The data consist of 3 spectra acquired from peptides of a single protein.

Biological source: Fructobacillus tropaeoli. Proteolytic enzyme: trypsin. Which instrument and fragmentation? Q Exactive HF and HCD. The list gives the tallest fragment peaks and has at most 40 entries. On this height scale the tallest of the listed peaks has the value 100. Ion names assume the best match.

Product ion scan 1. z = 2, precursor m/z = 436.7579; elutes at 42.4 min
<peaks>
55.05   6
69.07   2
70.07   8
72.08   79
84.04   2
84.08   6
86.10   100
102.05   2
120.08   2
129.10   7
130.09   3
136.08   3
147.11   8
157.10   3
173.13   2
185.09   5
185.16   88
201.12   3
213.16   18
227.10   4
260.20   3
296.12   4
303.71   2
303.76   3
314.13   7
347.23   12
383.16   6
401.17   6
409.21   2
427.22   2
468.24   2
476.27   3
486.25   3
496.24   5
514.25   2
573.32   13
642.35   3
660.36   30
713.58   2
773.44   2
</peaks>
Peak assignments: y1 (147.11), y2 (260.20), y3 (347.23), y4 (476.27), y5 (573.32), y6 (660.36), y7 (773.44), b2 (213.16), y1-H2O (129.10), y1-NH3 (130.09), y6-H2O (642.35), a2 (185.16), int SP-CO (157.10), int IS-CO (173.13), int SP (185.09), int IS (201.12), int PE (227.10), int SPE-H2O (296.12), int SPE (314.13), int SPES (401.17), int ISPE (427.22), P immonium (70.07), V immonium (72.08), E-H2O immonium (84.04), K-NH3 immonium (84.08), L/I immonium (86.10), E immonium (102.05)
Peptide call: VISPESLK
Conf.: confident, 99%

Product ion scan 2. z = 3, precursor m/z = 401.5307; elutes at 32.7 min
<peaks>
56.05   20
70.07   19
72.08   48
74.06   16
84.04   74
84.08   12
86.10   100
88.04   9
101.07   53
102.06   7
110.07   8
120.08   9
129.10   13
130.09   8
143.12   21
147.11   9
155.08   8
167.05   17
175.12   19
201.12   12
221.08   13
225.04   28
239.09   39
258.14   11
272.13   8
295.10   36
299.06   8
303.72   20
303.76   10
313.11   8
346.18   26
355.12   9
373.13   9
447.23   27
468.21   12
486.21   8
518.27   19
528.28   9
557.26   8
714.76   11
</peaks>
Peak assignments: y1 (175.12), y3 (346.18), y4 (447.23), y5 (518.27), b3 (373.13), b4 (486.21), b5 (557.26), y2-NH3 (272.13), b3-H2O (355.12), b4-H2O (468.21), a1 (101.07), T immonium (74.06), E-H2O immonium (84.04), L/I immonium (86.10), D immonium (88.04), E immonium (102.06)
Peptide call: QEDLAQATGNR
Conf.: confident, 99%

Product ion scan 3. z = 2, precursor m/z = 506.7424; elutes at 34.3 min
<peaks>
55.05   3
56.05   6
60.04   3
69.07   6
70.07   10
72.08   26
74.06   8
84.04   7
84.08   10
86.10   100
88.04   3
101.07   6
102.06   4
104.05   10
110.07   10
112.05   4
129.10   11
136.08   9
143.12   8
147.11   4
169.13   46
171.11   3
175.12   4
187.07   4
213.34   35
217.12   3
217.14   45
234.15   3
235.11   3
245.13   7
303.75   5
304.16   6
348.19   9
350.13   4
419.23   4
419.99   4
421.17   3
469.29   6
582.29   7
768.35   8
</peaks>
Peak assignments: y1 (147.11), y2 (234.15), y3 (348.19), y4 (419.23), y5 (582.29), y7 (768.35), b2 (245.13), y1-H2O (129.10), y2-NH3 (217.12), a2 (217.14), int GE (187.07), int GEY (350.13), int GEYA (421.17), S immonium (60.04), E-H2O immonium (84.04), K-NH3 immonium (84.08), L/I immonium (86.10), E immonium (102.06), M immonium (104.05), Y immonium (136.08)
Peptide call: IMGEYANSK
Conf.: confident, 99%

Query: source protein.
Divalent metal cation transporter MntH (mntH, A0A3F3GZK3).

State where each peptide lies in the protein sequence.
QEDLAQATGNR (99-109), VISPESLK (213-220), IMGEYANSK (423-431).

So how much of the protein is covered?
They cover 28 of 462 residues (6%).